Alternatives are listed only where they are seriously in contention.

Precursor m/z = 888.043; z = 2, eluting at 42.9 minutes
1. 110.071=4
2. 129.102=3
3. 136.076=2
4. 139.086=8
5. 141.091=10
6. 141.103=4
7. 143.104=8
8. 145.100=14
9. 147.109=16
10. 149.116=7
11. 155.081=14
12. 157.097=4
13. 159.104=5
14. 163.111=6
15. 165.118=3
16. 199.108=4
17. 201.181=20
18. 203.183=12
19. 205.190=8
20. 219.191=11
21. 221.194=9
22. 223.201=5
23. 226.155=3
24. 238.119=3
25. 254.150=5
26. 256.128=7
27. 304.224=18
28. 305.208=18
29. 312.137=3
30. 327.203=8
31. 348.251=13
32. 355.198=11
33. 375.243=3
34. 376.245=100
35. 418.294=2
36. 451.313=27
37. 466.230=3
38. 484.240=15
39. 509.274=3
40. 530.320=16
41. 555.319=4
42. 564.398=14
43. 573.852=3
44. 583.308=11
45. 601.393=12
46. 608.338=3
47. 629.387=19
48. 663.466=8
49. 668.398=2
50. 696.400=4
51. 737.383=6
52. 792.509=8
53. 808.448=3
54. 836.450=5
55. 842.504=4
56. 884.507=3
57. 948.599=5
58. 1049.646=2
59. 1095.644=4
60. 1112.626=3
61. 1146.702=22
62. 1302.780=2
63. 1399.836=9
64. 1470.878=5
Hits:
- [iTRAQ8plex]-APGVPTGVEVLK[iTRAQ8plex] [high, 99%]
Elemental formula: C67[13C]14H139N19[15N]2O22 | Bond coverage: 11 of 11 | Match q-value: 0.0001 | From protein: Sulfotransferase (LOC102183750, A0A452F929) | Taxon: Capra hircus | Order not shown by the fragments: none
Fragment annotation: 129.102 -> int(GV-CO) | 155.081 -> int(PG) | 157.097 -> int(GV) | 199.108 -> int(PT) | 238.119 -> int(PTG-H2O) | 254.150 -> int(PGV) | 256.128 -> int(PTG) | 305.208 -> intact tag | 348.251 -> a1 | 355.198 -> int(GVPT) | 376.245 -> b1 | 451.313 -> y1 | 484.240 -> int(PTGVE) | 530.320 -> b3 | 564.398 -> y2 | 573.852 -> y8++ | 583.308 -> int(PTGVEV) | 601.393 -> a4 | 629.387 -> b4 | 663.466 -> y3 | 792.509 -> y4 | 884.507 -> b7 | 948.599 -> y6 | 1049.646 -> y7 | 1112.626 -> b9 | 1146.702 -> y8 | 1302.780 -> y10 | 1399.836 -> y11

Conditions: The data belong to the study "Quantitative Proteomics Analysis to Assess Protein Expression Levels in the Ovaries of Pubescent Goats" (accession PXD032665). Sampled organism(s): Capra hircus. The sample: strain: Anhui white goat; material: ovary; itraq mix: prepubertal and pubertal ovaries. Protein cleavage by trypsin. MS used: Q Exactive HF.